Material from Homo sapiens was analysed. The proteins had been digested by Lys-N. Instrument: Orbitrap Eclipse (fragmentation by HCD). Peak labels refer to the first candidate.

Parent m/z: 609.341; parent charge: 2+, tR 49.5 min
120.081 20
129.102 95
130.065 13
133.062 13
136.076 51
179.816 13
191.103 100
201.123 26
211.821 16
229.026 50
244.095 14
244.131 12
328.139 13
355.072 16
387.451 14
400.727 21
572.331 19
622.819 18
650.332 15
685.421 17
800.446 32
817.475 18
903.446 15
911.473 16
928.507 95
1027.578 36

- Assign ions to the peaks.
  191.103  y2
572.331  b5
685.421  b6
800.446  b7
400.727  b7²⁺
928.507  b8
1027.578  b9
911.473  b8-NH3
201.123  int. VT

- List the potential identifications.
  KITTQLDQVTA, 0.99

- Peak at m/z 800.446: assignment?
  m/z 800.446 is assigned as b7, that is, the first 7 residues (KITTQLD), charge 1+.

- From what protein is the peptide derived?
  Early endosome antigen 1 (EEA1, Q15075), residues 685 to 695.